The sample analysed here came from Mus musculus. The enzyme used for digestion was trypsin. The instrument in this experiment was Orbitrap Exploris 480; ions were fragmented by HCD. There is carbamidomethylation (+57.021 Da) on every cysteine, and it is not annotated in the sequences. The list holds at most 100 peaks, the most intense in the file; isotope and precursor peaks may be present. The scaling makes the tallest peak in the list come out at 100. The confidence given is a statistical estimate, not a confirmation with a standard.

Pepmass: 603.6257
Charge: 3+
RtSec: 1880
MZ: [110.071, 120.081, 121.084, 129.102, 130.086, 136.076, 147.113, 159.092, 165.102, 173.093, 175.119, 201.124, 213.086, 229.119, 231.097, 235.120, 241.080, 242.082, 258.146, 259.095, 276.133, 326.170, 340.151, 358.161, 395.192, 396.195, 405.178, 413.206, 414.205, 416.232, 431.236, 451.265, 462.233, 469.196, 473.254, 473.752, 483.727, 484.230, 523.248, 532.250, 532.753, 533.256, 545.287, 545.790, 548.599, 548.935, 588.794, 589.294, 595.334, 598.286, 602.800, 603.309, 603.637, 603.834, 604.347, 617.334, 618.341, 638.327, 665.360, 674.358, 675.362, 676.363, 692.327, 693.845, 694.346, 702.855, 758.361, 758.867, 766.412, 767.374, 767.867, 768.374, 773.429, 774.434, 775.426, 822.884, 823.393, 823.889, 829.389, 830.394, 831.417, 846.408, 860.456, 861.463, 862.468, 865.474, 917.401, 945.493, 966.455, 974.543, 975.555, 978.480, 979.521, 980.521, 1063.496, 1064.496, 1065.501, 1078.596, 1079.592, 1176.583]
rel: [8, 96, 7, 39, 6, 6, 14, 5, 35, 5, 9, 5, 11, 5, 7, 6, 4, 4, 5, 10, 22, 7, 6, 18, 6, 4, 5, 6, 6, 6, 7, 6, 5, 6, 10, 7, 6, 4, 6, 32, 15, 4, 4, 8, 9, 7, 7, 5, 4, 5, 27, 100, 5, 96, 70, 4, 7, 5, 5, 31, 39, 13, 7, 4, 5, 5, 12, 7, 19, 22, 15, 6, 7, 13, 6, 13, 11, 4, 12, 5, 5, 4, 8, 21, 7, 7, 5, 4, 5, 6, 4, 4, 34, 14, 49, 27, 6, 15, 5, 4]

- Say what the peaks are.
  y1 +K: 147.113
y3 +WE: 462.233
y5 +TE: 692.327
y6 +H: 829.389
y7 +H: 966.455
y7^2: 483.727
y8 +P: 1063.496
y8^2: 532.250
y9 +I: 1176.583
y9^2: 588.794
y10^2 +V: 638.327
y11^2 +E: 702.855
y13^2 +QE: 831.417
b2 +FQ: 276.133
b3 +E: 405.178
b12^2: 767.374
y1-H2O: 129.102
y1-NH3: 130.086
y2-H2O: 258.146
y8-H2O^2: 523.248
y11-H2O^2: 693.845
y11-NH3^2: 694.346
b12-H2O^2: 758.361
b13-H2O^2: 822.884
int(EEV-H2O): 340.151
int(EEV): 358.161
Imm-H: 110.071
Imm-F: 120.081
Imm-W: 159.092
Imm-F iso1: 121.084
y7^2 iso1: 484.230
y8^2 iso1: 532.753
y8^2 iso2: 533.256
y9^2 iso1: 589.294
b12-H2O^2 iso1: 758.867
b13-H2O^2 iso1: 823.393
b13-H2O^2 iso2: 823.889
y6 iso1: 830.394
y8 iso1: 1064.496
y8 iso2: 1065.501

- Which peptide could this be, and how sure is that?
  - FQEEVIPHHTEWEK (99%)

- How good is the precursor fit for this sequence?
  +1.3 ppm, based on a calculated m/z of 603.6249.

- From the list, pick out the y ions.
  y1, y3, y5, y6, y7, y8, y9, y10, y11 and y13.